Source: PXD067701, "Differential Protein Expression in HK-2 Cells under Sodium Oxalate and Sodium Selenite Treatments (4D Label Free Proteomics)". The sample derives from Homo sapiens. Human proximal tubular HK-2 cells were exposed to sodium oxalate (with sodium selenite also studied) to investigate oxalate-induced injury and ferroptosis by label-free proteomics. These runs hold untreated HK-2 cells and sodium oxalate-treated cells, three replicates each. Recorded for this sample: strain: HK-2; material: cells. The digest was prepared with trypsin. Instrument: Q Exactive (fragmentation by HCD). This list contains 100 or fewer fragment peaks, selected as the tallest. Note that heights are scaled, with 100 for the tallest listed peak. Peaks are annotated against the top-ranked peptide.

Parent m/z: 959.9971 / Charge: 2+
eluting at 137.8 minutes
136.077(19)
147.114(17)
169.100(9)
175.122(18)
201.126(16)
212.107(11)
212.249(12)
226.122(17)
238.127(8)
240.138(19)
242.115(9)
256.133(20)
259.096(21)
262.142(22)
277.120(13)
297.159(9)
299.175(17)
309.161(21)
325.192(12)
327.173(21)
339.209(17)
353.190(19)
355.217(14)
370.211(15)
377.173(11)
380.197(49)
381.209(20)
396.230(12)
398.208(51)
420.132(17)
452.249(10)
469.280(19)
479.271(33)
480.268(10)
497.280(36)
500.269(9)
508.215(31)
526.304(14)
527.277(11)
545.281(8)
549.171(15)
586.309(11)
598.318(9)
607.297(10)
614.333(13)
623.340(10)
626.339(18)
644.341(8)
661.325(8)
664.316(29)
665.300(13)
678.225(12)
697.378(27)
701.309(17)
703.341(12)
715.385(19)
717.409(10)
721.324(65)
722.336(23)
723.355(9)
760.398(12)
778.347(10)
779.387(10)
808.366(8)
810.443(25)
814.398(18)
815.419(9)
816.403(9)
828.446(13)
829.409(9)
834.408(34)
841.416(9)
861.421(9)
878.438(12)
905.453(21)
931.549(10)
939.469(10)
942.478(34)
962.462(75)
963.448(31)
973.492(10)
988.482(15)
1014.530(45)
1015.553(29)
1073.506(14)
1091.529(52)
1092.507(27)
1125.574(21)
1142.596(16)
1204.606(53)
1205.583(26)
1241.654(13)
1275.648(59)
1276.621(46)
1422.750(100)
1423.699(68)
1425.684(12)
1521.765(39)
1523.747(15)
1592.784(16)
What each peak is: 147.114 (y1 +K); 262.142 (y2 +D); 377.173 (y3 +D); 508.215 (y4 +M); 664.316 (y6 +GV); 721.324 (y7 +G); 834.408 (y8 +L); 905.453 (y9 +A); 962.462 (y10 +G); 1091.529 (y11 +E); 1204.606 (y12 +L); 1275.648 (y13 +A); 1521.765 (y15 +VF); 1592.784 (y16 +A); 256.133 (b3 +TGP); 327.173 (b4 +A); 398.208 (b5 +A); 497.280 (b6 +V); 644.341 (b7 +F); 715.385 (b8 +A); 828.446 (b9 +L); 1014.530 (b11 +EG); 816.403 (y8-H2O); 1073.506 (y11-H2O); 703.341 (y14-NH3^2); 309.161 (b4-H2O); 380.197 (b5-H2O); 479.271 (b6-H2O); 626.339 (b7-H2O); 697.378 (b8-H2O); 810.443 (b9-H2O); 299.175 (a4); 370.211 (a5); 469.280 (a6); 226.122 (GPA internal); 240.138 (PAA internal); 297.159 (GPAA internal); 339.209 (PAAV internal)
Suggested sequence: TGPAAVFALEGALGGVMDDK [99%]
Mods: none | Share of listed intensity explained: 50% | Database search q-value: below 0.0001 | Protein: Dysferlin (DYSF, O75923) | Neutral mass: 1917.980 Da | Residues the ladder does not order: T1-P3, G15-V16